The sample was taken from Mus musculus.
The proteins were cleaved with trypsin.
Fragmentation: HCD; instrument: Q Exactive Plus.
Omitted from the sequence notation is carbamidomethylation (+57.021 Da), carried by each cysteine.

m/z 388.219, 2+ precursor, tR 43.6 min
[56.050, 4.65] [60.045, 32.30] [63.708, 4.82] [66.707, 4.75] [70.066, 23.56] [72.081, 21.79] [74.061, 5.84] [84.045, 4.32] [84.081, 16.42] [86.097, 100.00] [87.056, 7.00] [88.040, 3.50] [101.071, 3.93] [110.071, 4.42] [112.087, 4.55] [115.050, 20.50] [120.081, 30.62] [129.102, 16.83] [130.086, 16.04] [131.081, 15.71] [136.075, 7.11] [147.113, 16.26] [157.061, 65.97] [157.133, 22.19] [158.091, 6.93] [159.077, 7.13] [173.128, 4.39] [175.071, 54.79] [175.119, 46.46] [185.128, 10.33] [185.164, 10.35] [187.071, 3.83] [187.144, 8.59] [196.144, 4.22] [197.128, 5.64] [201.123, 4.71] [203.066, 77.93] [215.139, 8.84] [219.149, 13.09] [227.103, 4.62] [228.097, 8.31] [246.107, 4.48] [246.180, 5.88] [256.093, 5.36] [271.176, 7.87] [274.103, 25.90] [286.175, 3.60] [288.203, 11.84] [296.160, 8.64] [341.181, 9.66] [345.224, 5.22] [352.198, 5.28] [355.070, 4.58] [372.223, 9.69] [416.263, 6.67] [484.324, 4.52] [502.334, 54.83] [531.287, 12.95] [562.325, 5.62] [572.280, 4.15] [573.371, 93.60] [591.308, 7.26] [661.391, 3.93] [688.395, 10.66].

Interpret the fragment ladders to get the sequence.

With m/z 388.219 and charge 2+, the precursor has a neutral mass of 774.423 Da.

The y ions, taken from the C-terminus, build up from water plus a proton (19.018):
y1 175.119: +156.101 = R
y2 288.203: +113.084 = L/I
y4 502.334: +214.131 = possibly L/I + T (order not shown)
y5 573.371: +71.037 = A
y6 688.395: +115.024 = D
Delta (MH+ - last y): 87.04 = S

Start at 1.007 (a proton) and follow the b series from the N-terminus:
b2 203.066: +202.059 = possibly A + M, or D + S (order not shown)
b3 274.103: +71.037 = A

These singly charged ions give only part of the sequence: SDA<214.131>LR. Each L may be isoleucine.

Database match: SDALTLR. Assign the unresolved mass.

LT weighs 214.132, for the gap of 214.131.
Its calculated mass is 774.424 Da, and the precursor gives 774.423.

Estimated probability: 99%
Peak labels:
60.05,a(1)
74.06,immonium T
86.10,immonium L/I
88.04,immonium D
112.09,immonium R-NH3
157.13,int AL-CO
158.09,y(1)-NH3
159.08,int DA-CO
175.07,a(2)
175.12,y(1)
185.13,int AL
187.07,int DA
187.14,int LT-CO
197.13,int LT-H2O
203.07,b(2)
215.14,int LT
246.11,a(3)
256.09,b(3)-H2O
271.18,y(2)-NH3
274.10,b(3)
286.18,int ALT
288.20,y(2)
372.22,y(3)-NH3
484.32,y(4)-H2O
502.33,y(4)
573.37,y(5)
688.40,y(6)